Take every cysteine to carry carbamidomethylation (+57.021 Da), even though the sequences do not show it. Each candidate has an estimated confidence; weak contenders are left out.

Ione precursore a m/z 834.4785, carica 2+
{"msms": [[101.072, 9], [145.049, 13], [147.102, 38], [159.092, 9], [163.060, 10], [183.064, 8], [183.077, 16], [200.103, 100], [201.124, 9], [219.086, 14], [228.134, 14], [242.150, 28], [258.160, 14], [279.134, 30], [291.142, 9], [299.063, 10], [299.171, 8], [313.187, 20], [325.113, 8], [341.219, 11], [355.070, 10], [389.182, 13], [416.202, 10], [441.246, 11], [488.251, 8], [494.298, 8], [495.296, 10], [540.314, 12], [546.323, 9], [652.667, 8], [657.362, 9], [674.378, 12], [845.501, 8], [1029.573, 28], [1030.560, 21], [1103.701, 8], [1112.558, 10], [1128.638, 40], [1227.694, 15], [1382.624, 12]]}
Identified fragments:
546.323	y5
674.378	y6 +Q
1029.573	y10
1128.638	y11 +V
1227.694	y12 +V
200.103	b2 +AQ
313.187	b3 +I
441.246	b4 +Q
540.314	b5 +V
201.124	y2-NH3
657.362	y6-NH3
183.077	b2-NH3
228.134	int. QV
242.150	int. QI
299.171	int. QAV
341.219	int. IQV
101.072	immonium Q
Ranked matches:
* AQIQVVGQAVQTNLAK | fairly high
Modified residues: none
Formula: C72H126N22O23
Theoretical neutral mass: 1666.9366 Da
Mass error: +3.5 ppm
Share of listed intensity explained: 55%
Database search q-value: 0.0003
Observed mass: 1666.942 Da
Residues the ladder does not order: A1-Q2, G7-V10, T12-K16

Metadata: The specimen is from Chlamydomonas reinhardtii. The protein sample was treated with trypsin for digestion. How were the spectra acquired? On Q Exactive HF, using HCD.